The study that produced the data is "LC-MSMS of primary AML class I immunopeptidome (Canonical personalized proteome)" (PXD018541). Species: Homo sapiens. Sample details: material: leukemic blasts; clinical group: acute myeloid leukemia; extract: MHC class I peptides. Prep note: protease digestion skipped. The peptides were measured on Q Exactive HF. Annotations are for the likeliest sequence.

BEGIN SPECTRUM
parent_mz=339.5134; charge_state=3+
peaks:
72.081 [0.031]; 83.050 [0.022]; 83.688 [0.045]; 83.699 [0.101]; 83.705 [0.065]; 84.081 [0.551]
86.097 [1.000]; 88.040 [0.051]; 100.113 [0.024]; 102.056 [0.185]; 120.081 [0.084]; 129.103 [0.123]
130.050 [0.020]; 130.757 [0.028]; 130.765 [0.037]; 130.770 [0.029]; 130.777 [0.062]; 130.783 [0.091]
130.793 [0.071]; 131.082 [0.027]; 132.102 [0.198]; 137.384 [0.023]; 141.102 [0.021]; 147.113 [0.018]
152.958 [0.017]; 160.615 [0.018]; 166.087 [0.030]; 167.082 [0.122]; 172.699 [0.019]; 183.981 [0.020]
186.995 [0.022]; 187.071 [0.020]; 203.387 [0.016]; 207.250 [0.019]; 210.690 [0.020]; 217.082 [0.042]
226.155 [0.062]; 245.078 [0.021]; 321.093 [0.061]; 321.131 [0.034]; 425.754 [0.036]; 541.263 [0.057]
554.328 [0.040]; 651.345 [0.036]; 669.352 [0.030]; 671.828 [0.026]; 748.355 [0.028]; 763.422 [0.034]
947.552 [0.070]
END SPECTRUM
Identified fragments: y1+ +L 132.102, b2+ +KP 226.155, b5+ +KEA 554.328, b6+ +D 669.352, b6-H2O+ 651.345, int(PKEAD) 541.263, imm. K-NH3 84.081, imm. L/I 86.097, imm. D 88.040, imm. E 102.056
Candidate: KPKEADESL (95%)
Protein: Talin-1 (TLN1, Q9Y490); Protein positions: 2331-2339; Taxon: Homo sapiens; Stretches of unproven order: K1-P2, K3-A5, E7-S8